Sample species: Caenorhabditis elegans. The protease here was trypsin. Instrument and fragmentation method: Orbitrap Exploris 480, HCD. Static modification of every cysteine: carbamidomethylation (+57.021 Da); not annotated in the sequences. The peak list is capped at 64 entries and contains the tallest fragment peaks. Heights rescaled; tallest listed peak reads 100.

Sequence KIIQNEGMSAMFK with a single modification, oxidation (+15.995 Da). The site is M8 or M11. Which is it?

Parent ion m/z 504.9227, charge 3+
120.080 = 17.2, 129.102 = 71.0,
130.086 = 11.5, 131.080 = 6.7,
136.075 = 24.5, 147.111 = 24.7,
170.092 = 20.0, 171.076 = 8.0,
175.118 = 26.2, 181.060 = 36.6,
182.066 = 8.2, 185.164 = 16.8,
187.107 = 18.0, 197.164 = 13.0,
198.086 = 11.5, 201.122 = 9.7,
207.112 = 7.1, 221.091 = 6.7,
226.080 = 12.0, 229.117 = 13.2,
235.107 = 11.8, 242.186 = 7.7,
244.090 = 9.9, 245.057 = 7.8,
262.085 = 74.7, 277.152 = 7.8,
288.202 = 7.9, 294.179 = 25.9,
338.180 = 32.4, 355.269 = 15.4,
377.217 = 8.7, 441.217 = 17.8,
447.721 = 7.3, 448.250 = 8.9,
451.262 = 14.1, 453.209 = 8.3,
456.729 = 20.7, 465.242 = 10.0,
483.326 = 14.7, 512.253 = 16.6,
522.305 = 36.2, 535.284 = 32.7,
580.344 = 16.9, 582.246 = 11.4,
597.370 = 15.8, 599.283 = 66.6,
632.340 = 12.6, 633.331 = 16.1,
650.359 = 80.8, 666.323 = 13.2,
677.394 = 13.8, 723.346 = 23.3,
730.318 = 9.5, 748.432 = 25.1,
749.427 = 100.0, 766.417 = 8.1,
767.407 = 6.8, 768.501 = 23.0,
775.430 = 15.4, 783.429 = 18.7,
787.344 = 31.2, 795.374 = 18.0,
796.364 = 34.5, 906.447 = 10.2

Placement on M11 fits y3 at 441.217, y4 at 512.253 and y5 at 599.283; placement on M8 does not. The modification is placed on M11, which gives KIIQNEGMSAM[Oxidation]FK.

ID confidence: firm, 99%
Fragment ions:
- y1, 147.111
- y2, 294.179
- y3, 441.217
- y4, 512.253
- y5, 599.283
- y6, 730.318
- y7, 787.344
- b2, 242.186
- b3, 355.269
- b4, 483.326
- b5, 597.370
- b7, 783.429
- y1-H2O, 129.102
- y1-NH3, 130.086
- y2-NH3, 277.152
- y3-CH4SO, 377.217
- y4-CH4SO, 448.250
- y5-CH4SO, 535.284
- y6-CH4SO, 666.323
- y7-CH4SO, 723.346
- b5-NH3, 580.344
- b7-NH3, 766.417
- imm. F, 120.080